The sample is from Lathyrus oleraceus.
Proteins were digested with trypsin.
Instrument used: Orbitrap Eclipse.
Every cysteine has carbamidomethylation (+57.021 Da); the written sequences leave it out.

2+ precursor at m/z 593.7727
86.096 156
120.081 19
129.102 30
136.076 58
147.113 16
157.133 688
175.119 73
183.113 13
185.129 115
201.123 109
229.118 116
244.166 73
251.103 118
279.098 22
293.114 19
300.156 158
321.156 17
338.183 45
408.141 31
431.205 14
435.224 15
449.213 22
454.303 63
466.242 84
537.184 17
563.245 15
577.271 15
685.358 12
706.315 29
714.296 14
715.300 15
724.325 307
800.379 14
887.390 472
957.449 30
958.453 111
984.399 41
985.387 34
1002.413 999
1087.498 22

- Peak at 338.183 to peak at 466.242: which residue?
  A residue mass of 128.059, that of glutamine (Q), matches the observed gap of 128.059.

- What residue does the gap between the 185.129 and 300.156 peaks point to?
  Difference 115.027, in line with aspartate (D) (residue mass 115.027).

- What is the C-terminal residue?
  Arginine (R).

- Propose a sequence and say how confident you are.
  AIDYEEQYR 0.99

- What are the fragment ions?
  m/z 86.096: imm. L/I
m/z 136.076: imm. Y
m/z 157.133: a_2
m/z 175.119: y_1
m/z 185.129: b_2
m/z 201.123: int(ID-CO)
m/z 229.118: int(ID)
m/z 251.103: int(DY-CO)
m/z 279.098: int(DY)
m/z 293.114: int(YE)
m/z 300.156: b_3
m/z 321.156: y_2-NH3
m/z 338.183: y_2
m/z 408.141: int(DYE)
m/z 449.213: y_3-NH3
m/z 466.242: y_3
m/z 537.184: int(DYEE)
m/z 577.271: y_4-H2O
m/z 706.315: y_5-H2O
m/z 724.325: y_5
m/z 887.390: y_6
m/z 984.399: y_7-H2O
m/z 985.387: y_7-NH3
m/z 1002.413: y_7